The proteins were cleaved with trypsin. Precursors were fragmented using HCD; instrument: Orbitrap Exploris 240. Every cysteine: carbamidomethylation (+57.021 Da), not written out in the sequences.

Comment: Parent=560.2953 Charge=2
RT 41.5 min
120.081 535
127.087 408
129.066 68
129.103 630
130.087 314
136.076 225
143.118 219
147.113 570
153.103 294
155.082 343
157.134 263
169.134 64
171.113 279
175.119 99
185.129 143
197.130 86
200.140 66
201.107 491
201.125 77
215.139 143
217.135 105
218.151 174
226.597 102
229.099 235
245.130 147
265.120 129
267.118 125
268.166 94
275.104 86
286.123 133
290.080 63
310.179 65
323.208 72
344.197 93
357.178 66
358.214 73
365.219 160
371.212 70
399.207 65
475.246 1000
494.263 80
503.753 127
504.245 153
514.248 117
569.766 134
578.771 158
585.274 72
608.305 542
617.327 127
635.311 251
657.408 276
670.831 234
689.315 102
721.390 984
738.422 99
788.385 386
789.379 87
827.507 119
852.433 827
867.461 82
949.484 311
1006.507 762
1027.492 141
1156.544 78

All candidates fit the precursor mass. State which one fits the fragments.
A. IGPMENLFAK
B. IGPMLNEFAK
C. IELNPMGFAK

B, i.e. IGPMLNEFAK.

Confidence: 99%
Peak labels:
mz,ion
120.081,Imm-F
127.087,int GP-CO
129.103,y1-H2O
130.087,y1-NH3
143.118,a2
147.113,y1
153.103,b2-H2O
155.082,int GP
171.113,b2
200.140,y2-H2O
201.107,int PM-CO
201.125,y2-NH3
218.151,y2
229.099,int PM
268.166,b3
286.123,int GPM
357.178,int LNE
365.219,y3
371.212,a4
399.207,b4
475.246,y8++
494.263,y4
503.753,y9++
504.245,int LNEF
585.274,int PMLNE
608.305,y5
721.390,y6
852.433,y7
949.484,y8
1006.507,y9
Probable second peptide in the scan: VPFISEDIALECEGKDKYK (4+), giving b2 197.130, y2 310.179, b3 344.197, y6 738.422, b7 788.385, y7 867.461, y8 1027.492